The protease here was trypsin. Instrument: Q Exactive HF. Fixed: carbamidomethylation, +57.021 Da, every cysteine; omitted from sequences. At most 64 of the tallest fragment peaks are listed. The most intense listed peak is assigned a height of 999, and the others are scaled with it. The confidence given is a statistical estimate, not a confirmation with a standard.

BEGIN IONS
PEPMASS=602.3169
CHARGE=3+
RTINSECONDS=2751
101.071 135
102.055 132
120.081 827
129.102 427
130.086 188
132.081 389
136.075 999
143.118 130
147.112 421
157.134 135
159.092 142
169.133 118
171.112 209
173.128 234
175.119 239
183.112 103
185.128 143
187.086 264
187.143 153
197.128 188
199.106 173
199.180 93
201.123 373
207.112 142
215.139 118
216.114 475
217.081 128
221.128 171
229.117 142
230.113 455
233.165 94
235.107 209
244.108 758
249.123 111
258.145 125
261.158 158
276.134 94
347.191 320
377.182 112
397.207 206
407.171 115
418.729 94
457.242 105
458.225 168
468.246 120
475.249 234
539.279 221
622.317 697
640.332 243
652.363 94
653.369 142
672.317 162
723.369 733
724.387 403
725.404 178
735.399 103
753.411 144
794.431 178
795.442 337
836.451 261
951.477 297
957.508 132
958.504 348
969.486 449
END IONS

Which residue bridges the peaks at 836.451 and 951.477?
The interval measures 115.026 and matches aspartate (D), residue mass 115.027.

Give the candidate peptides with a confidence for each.
VPTPTGSLTDLTFQAEK
Confidence: very high

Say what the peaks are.
101.071 imm Q; 102.055 imm E; 120.081 imm F; 129.102 y1-H2O; 130.086 y1-NH3; 147.112 y1; 169.133 a2; 197.128 b2; 258.145 y2-H2O; 347.191 y3; 377.182 TFQ internal; 397.207 PTPT internal; 418.729 y7++; 457.242 y4-H2O; 458.225 y4-NH3; 475.249 y4; 622.317 y5; 640.332 b7; 723.369 y6; 735.399 b8-H2O; 753.411 b8; 836.451 y7; 951.477 y8; 969.486 b10

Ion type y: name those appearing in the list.
y1, y3, y4, y5, y6, y7 and y8.